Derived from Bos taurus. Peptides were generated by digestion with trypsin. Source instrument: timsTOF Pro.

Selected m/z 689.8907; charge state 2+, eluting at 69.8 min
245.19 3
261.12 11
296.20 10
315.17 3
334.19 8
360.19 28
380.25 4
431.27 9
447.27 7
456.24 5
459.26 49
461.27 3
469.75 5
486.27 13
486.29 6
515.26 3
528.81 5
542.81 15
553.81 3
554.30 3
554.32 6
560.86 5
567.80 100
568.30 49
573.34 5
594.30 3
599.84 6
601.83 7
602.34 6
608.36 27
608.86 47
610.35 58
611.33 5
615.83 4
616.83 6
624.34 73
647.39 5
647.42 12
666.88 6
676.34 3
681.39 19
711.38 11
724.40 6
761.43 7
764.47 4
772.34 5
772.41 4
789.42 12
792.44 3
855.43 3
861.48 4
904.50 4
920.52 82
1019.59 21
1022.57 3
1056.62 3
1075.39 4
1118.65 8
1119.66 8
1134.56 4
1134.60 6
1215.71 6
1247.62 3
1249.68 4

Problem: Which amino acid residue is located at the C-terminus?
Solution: L/I = leucine or isoleucine.

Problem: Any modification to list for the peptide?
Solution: The answer is no.

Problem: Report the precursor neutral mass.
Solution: 1377.767 Da, which is the difference m/z − 1.00728 multiplied by 2.

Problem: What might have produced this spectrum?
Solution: YPVVPVHLDNII [99%]

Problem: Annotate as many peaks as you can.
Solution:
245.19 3 y2
261.12 11 b2
296.20 10 internal-PVV
315.17 3 unassigned
334.19 8 unassigned
360.19 28 b3
380.25 4 unassigned
431.27 9 a4
447.27 7 internal-PVHL
456.24 5 y4-H2O
459.26 49 b4
461.27 3 unassigned
469.75 5 unassigned
486.27 13 unassigned
486.29 6 unassigned
515.26 3 unassigned
528.81 5 unassigned
542.81 15 unassigned
553.81 3 unassigned
554.30 3 unassigned
554.32 6 unassigned
560.86 5 unassigned
567.80 100 b10++
568.30 49 unassigned
573.34 5 unassigned
594.30 3 unassigned
599.84 6 y11-NH3++
601.83 7 unassigned
602.34 6 unassigned
608.36 27 y11++
608.86 47 unassigned
610.35 58 unassigned
611.33 5 unassigned
615.83 4 b11-NH3++
616.83 6 unassigned
624.34 73 b11++
647.39 5 unassigned
647.42 12 unassigned
666.88 6 unassigned
676.34 3 internal-PVHLDN
681.39 19 unassigned
711.38 11 unassigned
724.40 6 y6
761.43 7 unassigned
764.47 4 unassigned
772.34 5 unassigned
772.41 4 unassigned
789.42 12 unassigned
792.44 3 b7
855.43 3 unassigned
861.48 4 unassigned
904.50 4 unassigned
920.52 82 y8
1019.59 21 y9
1022.57 3 unassigned
1056.62 3 unassigned
1075.39 4 unassigned
1118.65 8 y10
1119.66 8 y10 isotope
1134.56 4 unassigned
1134.60 6 b10
1215.71 6 y11
1247.62 3 unassigned
1249.68 4 unassigned

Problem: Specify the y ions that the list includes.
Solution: y2, y6, y8, y9, y10 and y11.

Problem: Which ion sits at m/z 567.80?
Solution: Assignment for m/z 567.80: b10++, i.e. the first 10 residues (YPVVPVHLDN), charge 2+.

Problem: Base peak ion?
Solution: For m/z 567.80, the assignment is b10++: the first 10 residues (YPVVPVHLDN), charge 2+.

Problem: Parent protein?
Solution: Ribonuclease A family member 2 (RNASE2, A0A3Q1LIW8), residues 147 to 158; number of other genes with the same peptide: 1.